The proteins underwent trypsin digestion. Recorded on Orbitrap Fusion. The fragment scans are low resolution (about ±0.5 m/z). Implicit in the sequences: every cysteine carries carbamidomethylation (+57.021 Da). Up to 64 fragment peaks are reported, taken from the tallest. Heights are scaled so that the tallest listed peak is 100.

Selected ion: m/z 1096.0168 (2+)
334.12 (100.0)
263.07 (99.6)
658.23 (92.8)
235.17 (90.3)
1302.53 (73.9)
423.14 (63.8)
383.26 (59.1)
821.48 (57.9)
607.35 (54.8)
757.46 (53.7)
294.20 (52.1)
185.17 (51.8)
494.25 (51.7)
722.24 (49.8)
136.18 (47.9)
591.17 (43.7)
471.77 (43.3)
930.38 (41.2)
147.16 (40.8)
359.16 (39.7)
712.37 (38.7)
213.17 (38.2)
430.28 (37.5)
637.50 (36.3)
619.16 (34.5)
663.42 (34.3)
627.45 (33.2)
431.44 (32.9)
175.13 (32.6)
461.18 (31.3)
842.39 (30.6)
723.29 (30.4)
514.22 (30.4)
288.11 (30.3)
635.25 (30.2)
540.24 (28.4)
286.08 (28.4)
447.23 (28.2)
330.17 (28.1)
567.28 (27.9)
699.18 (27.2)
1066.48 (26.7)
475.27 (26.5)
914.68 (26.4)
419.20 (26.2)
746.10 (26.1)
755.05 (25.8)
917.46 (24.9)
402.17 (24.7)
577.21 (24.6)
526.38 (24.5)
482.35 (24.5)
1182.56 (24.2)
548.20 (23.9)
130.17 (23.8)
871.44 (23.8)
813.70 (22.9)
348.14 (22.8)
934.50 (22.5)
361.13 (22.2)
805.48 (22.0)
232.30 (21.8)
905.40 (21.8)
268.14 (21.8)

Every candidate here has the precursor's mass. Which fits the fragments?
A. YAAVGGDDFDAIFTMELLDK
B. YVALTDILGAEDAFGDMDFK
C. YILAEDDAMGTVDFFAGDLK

YVALTDILGAEDAFGDMDFK, choice B.

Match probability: 0.99
Explained peaks: {"130.17": "y1-NH3", "147.16": "y1", "235.17": "a2", "263.07": "b2", "294.20": "y2", "334.12": "b3", "419.20": "a4", "447.23": "b4", "540.24": "y4", "548.20": "b5", "663.42": "b6", "712.37": "y6", "871.44": "b8-H2O", "930.38": "y8", "1302.53": "y12"}